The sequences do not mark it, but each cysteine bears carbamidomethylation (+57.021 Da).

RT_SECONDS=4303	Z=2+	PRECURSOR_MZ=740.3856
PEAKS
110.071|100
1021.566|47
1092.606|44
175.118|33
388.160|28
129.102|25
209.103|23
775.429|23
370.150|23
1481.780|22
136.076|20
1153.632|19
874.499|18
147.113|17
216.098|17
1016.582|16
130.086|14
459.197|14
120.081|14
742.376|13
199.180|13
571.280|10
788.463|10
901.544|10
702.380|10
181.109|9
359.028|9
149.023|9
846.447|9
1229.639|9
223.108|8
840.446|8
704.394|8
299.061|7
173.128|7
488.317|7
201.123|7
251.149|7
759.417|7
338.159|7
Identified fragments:
m/z 110.071: H immonium
m/z 1021.566: y9
m/z 1092.606: y10
m/z 175.118: y1
m/z 388.160: b3
m/z 209.103: int(HA)
m/z 775.429: y7
m/z 370.150: b3-H2O
m/z 136.076: Y immonium
m/z 874.499: y8
m/z 459.197: b4
m/z 120.081: F immonium
m/z 181.109: int(HA-CO)
m/z 223.108: a2
m/z 704.394: y6
m/z 173.128: int(TV-CO)
m/z 488.317: y4
m/z 201.123: int(TV)
Peptide call: SYHAFVASETVIR, probability 0.99
Theoretical neutral mass: 1478.7518 Da; Mass error: +3.3 ppm; Explained intensity: 62%; Neutral mass: 1478.757 Da

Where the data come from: Derived from Schistosoma mansoni. Conditions of this sample: material: male posterior third (back end); time: adult, 45 days after mouse infection; sex: male. Proteins were subjected to digestion with trypsin.